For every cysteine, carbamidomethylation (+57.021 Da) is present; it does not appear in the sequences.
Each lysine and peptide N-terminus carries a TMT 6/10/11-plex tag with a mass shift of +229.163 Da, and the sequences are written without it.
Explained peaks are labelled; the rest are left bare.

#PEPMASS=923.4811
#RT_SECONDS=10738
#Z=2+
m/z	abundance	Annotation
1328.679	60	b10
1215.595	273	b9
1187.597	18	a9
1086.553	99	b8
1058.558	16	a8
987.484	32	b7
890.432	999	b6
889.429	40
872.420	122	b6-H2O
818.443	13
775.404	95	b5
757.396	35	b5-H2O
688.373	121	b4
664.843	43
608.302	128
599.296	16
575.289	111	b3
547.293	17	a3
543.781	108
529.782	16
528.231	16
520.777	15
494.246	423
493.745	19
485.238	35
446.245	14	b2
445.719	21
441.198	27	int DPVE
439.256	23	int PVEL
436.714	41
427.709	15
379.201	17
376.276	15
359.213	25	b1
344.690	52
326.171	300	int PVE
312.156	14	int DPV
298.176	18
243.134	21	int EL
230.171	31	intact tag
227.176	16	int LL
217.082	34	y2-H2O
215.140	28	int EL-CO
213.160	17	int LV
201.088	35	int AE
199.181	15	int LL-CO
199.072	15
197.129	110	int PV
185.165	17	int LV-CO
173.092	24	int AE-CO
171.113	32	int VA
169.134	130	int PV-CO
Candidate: ESELSDPVELLVAES
Estimated confidence: 0.99
Error: +1.0 ppm
Intensity explained: 73%
Bonds covered: 10 of 14
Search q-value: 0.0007
Organism: Homo sapiens
Cleavage: one end was not made by the enzyme
Order not shown by the fragments: L11-S15

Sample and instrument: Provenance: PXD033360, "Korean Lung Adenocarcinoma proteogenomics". This one is from Homo sapiens. Conditions of this sample: material: lung tissue; clinical group: never-smoker lung adenocarcinoma without EGFR or ALK alteration; extract: tryptic peptides, high-pH reversed-phase fraction, global proteome; fraction: 6. Digestion protease: trypsin. The peptide ions were fragmented by HCD; the mass spectrometer was Q Exactive.